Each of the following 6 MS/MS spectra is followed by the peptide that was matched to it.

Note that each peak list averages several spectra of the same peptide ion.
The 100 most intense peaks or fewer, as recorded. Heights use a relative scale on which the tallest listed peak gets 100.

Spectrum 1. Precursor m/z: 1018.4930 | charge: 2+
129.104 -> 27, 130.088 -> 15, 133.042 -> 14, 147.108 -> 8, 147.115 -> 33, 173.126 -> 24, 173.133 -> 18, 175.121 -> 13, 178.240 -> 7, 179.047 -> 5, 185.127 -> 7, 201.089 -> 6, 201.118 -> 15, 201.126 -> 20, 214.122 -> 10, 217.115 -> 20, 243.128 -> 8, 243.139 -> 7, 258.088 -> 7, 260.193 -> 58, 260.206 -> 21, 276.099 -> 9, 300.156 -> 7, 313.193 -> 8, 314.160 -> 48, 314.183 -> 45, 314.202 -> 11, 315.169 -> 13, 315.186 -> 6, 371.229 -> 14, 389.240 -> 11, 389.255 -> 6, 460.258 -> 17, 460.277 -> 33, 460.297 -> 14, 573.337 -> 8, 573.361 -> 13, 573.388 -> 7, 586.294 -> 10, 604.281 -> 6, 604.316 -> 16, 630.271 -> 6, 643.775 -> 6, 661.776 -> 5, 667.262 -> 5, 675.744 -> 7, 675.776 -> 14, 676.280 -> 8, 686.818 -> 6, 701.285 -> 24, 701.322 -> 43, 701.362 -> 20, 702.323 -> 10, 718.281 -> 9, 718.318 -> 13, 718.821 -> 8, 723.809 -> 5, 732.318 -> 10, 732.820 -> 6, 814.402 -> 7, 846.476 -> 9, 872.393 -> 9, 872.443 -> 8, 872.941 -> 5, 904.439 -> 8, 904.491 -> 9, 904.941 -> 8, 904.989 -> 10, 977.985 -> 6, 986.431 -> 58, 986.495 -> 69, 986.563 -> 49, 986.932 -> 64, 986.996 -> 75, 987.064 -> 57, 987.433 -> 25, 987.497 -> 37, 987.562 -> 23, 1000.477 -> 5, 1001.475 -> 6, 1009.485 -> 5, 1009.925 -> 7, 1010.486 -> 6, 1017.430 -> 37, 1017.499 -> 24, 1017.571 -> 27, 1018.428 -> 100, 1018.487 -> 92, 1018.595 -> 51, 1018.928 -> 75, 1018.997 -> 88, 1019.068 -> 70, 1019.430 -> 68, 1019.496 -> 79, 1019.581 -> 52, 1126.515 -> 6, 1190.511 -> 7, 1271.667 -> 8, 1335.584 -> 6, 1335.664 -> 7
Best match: LDNSRDLNM[Oxidation]DC[Carbamidomethyl]IIAEIK - confident
Formula: C83H142N24O31S2
Peak assignments:
y(1)-H2O	129.104
y(1)-NH3	130.088
imm. C(cam)	133.042
y(1)	147.115
a(2)	201.126
a(3)	315.169
y(3)-H2O	371.229
y(3)	389.240
y(4)	460.277
y(5)	573.361
b(5)	586.294
b(11)-NH3++	667.262
b(11)++	675.776
b(11)++ isotope	676.280
b(6)	701.322
b(6) isotope	702.323
b(12)-NH3++	723.809
b(12)++	732.318
b(12)++ isotope	732.820
b(7)	814.402
y(7)	846.476
y(15)-CH4SO++	872.443
y(15)-CH4SO++ isotope	872.941
y(15)++	904.439
y(15)++ isotope	904.941
precursor-CH4SO++	986.495
precursor-CH4SO++ isotope	986.996
precursor-CH4SO++ 2nd isotope	987.497
precursor-H2O++	1009.485
precursor++	1018.487
precursor++ isotope	1018.997
precursor++ 2nd isotope	1019.496
b(10)-CH4SO	1126.515
b(10)	1190.511
y(11)-CH4SO	1271.667
y(11)	1335.664

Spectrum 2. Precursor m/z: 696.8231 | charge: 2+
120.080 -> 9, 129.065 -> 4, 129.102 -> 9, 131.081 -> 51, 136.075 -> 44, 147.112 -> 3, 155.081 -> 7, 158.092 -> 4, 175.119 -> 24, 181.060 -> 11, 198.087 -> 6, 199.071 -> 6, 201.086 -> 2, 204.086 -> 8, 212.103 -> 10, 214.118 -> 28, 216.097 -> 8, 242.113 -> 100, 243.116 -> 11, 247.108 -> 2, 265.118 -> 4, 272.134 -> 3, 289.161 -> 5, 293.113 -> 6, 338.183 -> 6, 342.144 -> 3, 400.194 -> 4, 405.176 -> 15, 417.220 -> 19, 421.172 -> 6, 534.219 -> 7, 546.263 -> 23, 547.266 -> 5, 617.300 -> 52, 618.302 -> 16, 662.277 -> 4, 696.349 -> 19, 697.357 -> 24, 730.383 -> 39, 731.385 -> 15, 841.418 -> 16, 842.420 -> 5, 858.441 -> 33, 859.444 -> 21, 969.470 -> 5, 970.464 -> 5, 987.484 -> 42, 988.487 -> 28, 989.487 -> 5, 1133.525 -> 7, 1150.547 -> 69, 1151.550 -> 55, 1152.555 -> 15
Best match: [Acetyl]-AQYEELAEQNR - confident
Formula: C58H89N17O23
Protein's organism: Homo sapiens
Peak assignments:
imm. Y	136.075
y(1)-NH3	158.092
y(1)	175.119
internal-AE	201.086
a(2)	214.118
b(2)	242.113
b(2) isotope	243.116
internal-YE-CO	265.118
y(2)-NH3	272.134
y(2)	289.161
internal-YE	293.113
y(3)-NH3	400.194
b(3)	405.176
y(3)	417.220
internal-QYE	421.172
b(4)	534.219
y(4)	546.263
y(4) isotope	547.266
y(5)	617.300
y(5) isotope	618.302
y(6)	730.383
y(6) isotope	731.385
y(7)-H2O	841.418
y(7)-H2O isotope	842.420
y(9)-H2O	1133.525

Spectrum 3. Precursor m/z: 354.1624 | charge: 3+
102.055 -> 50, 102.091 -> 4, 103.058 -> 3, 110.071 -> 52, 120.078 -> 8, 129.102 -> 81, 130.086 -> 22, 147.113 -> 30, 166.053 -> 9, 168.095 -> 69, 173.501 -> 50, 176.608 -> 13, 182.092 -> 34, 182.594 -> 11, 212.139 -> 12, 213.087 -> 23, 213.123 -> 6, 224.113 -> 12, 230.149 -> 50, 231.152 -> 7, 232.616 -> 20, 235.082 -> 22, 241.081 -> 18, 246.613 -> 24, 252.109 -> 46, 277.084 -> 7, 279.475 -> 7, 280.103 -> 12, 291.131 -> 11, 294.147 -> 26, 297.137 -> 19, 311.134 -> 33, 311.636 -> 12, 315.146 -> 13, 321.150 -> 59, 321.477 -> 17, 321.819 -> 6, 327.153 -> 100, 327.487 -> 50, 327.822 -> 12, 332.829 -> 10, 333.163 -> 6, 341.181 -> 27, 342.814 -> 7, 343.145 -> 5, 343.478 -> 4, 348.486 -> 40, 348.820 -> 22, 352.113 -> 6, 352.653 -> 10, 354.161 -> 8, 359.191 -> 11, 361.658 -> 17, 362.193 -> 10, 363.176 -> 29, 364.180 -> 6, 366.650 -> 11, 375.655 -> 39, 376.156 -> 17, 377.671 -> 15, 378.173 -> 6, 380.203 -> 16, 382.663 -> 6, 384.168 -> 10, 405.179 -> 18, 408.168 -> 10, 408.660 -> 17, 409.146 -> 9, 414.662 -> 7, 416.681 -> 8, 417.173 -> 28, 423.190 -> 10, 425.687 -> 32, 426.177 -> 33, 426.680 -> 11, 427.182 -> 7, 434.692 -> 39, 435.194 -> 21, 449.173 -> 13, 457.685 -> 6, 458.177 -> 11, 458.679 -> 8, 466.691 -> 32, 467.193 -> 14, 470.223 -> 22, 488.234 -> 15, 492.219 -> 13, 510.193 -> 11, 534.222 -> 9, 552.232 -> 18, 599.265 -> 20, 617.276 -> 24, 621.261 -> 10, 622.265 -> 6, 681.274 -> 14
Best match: KNHEEEM[Oxidation]K - confident
Formula: C42H69N13O17S
Peak assignments:
imm. E	102.055
imm. E isotope	103.058
imm. H	110.071
y(1)-H2O	129.102
y(1)-NH3	130.086
y(1)	147.113
b(3)-NH3++	182.092
b(3)-NH3++ isotope	182.594
y(2)-CH4SO	230.149
y(2)-CH4SO isotope	231.152
b(4)-NH3++	246.613
y(2)	294.147
b(5)-NH3++	311.134
b(5)-NH3++ isotope	311.636
precursor-CH4SO+++	332.829
precursor-CH4SO+++ isotope	333.163
precursor-NH3+++	348.486
precursor-NH3+++ isotope	348.820
precursor+++	354.161
y(3)-CH4SO	359.191
b(3)-H2O	362.193
b(3)-NH3	363.176
b(3)-NH3 isotope	364.180
b(6)-NH3++	375.655
b(6)-NH3++ isotope	376.156
b(3)	380.203
b(6)++	384.168
y(3)-H2O	405.179
y(3)	423.190
y(7)-CH4SO++	434.692
y(7)-CH4SO++ isotope	435.194
b(7)-NH3++	449.173
b(7)++	457.685
y(7)-NH3++	458.177
y(7)-NH3++ isotope	458.679
y(7)++	466.691
y(7)++ isotope	467.193
y(4)-CH4SO	488.234
b(4)-NH3	492.219
internal-NHEE	510.193
y(4)-H2O	534.222
y(4)	552.232
y(5)-CH4SO	617.276
b(5)-NH3	621.261
b(5)-NH3 isotope	622.265
y(5)	681.274

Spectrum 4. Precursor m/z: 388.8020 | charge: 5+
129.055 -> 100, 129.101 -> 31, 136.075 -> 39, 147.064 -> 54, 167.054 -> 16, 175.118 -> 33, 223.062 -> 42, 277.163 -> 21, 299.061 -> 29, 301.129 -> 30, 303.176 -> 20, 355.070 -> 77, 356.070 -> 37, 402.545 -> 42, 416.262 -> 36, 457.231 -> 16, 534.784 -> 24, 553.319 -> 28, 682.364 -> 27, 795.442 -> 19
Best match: KNTDLYHC[Carbamidomethyl]LLEHLQR - confident
Formula: C84H134N26O25S
Protein's organism: Homo sapiens
Peak assignments:
imm. Y	136.075
y(1)	175.118
y(4)++	277.163
internal-YH	301.129
y(2)	303.176
y(9)+++	402.545
y(3)	416.262
y(8)++	534.784
y(4)	553.319
y(5)	682.364
y(6)	795.442

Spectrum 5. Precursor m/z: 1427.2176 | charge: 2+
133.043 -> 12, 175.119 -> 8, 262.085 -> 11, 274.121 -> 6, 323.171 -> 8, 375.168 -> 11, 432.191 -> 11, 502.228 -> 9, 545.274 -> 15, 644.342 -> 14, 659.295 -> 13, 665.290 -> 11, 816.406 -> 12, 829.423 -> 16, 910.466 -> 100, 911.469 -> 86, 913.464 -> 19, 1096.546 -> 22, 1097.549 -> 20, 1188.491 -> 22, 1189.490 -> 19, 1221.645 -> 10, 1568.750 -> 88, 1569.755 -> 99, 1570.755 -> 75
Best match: GITC[Carbamidomethyl]IVNATIEIPNFNWPQFEYVK - probable
Formula: C133H197N31O37S
Protein's organism: Homo sapiens
Peak assignments:
imm. C(cam)	133.043
internal-TC[Carbamidomethyl]	262.085
internal-C[Carbamidomethyl]I	274.121
internal-ITC[Carbamidomethyl]	375.168
b(4)	432.191
internal-PQFE	502.228
b(5)	545.274
b(6)	644.342
internal-PNFNW	659.295
internal-PQFEY	665.290
b(8)	829.423
y(7)	910.466
y(7) isotope	911.469
y(8)	1096.546
y(8) isotope	1097.549
y(12)	1568.750
y(12) isotope	1569.755
y(12) 2nd isotope	1570.755

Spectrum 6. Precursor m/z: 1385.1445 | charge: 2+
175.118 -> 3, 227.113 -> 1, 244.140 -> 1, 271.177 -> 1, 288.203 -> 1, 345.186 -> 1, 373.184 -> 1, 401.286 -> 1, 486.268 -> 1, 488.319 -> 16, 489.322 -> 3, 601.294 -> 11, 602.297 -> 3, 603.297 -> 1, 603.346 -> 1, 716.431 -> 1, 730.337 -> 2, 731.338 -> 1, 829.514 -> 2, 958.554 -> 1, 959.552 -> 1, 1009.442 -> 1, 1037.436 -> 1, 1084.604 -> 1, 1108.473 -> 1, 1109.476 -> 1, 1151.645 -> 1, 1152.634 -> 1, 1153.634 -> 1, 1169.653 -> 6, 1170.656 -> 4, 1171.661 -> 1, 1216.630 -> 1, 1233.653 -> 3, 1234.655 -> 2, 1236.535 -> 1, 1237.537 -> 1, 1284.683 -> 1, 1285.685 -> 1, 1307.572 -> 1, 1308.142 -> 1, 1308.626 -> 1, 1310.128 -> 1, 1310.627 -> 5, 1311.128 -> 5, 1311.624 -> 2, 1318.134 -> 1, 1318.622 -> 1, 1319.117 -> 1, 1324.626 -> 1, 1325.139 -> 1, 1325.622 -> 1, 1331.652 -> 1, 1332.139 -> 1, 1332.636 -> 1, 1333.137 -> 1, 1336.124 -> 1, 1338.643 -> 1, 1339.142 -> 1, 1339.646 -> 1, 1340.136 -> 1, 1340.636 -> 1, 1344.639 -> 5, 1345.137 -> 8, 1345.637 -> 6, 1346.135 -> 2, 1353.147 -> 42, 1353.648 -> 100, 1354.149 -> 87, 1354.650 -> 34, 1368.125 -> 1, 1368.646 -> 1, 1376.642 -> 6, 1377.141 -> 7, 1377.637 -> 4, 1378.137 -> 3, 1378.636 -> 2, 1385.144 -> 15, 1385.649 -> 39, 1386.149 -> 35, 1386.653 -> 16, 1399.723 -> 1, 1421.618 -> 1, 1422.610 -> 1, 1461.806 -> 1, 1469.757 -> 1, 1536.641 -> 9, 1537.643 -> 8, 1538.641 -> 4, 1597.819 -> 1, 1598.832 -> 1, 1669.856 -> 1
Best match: SRELDEC[Carbamidomethyl]FAQANDQM[Oxidation]EILDSLIR - probable
Formula: C114H185N33O43S2
Protein's organism: Homo sapiens
Peak assignments:
y(1)	175.118
b(2)-NH3	227.113
b(2)	244.140
y(2)-NH3	271.177
y(2)	288.203
a(3)	345.186
b(3)	373.184
y(3)	401.286
b(4)	486.268
y(4)	488.319
y(4) isotope	489.322
b(5)	601.294
b(5) isotope	602.297
b(5) 2nd isotope	603.297
y(5)	603.346
y(6)	716.431
b(6)	730.337
b(6) isotope	731.338
y(7)	829.514
y(8)	958.554
y(8) isotope	959.552
a(8)	1009.442
b(8)	1037.436
b(9)	1108.473
b(9) isotope	1109.476
y(10)-CH4SO	1169.653
y(10)-CH4SO isotope	1170.656
y(10)-CH4SO 2nd isotope	1171.661
y(10)-NH3	1216.630
y(10)	1233.653
y(10) isotope	1234.655
b(10)	1236.535
b(10) isotope	1237.537
y(11)-CH4SO	1284.683
y(11)-CH4SO isotope	1285.685
b(11)	1307.572
y(11)-NH3	1331.652
y(11)-NH3 isotope	1332.636
precursor-CH4SO++	1353.147
precursor-CH4SO++ isotope	1353.648
precursor-CH4SO++ 2nd isotope	1354.149
precursor-CH4SO++ 3rd isotope	1354.650
precursor-NH3++	1376.642
precursor-NH3++ isotope	1377.141
precursor-NH3++ 2nd isotope	1377.637
precursor-NH3++ 3rd isotope	1378.137
precursor++	1385.144
precursor++ isotope	1385.649
precursor++ 2nd isotope	1386.149
precursor++ 3rd isotope	1386.653
b(12)	1421.618
y(13)-CH4SO	1469.757
b(13)	1536.641
b(13) isotope	1537.643
b(13) 2nd isotope	1538.641
y(14)-CH4SO	1597.819
y(14)-CH4SO isotope	1598.832

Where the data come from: The sample material stems from Homo sapiens. Fragmentation mode: HCD.